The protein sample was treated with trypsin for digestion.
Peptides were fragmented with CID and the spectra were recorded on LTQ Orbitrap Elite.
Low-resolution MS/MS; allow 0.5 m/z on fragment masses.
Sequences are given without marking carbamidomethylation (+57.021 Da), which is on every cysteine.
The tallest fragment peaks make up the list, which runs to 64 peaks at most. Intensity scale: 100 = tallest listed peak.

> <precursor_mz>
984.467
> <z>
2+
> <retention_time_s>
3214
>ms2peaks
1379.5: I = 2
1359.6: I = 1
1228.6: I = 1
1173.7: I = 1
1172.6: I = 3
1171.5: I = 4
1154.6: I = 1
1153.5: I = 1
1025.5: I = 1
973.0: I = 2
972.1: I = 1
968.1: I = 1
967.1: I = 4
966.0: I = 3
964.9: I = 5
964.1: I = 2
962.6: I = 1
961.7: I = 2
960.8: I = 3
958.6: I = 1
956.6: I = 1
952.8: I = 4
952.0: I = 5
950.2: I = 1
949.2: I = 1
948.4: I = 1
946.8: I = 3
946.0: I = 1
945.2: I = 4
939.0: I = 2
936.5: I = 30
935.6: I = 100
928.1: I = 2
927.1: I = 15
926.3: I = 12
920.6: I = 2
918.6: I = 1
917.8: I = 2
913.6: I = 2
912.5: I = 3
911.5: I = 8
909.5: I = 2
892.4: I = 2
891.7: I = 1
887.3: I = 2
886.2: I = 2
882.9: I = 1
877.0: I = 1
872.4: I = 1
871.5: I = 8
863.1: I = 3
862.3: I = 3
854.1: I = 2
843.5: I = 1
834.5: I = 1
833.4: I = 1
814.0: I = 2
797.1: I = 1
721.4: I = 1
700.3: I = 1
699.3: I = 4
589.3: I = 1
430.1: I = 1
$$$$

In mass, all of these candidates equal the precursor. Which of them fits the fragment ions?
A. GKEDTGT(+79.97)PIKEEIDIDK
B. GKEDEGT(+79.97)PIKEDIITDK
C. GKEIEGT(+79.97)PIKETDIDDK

Candidate B: GKEDEGT(+79.97)PIKEDIITDK. Matched b and y ions by option: 5 for A, 10 for B and 5 for C.

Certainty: very high
Marked peaks:
b7-H3PO4 699.3
b7-H3PO4 iso1 700.3
b9-H3PO4 909.5
b16++ 911.5
parent-H3PO4++ 935.6
y10 1171.5
y10 iso1 1172.6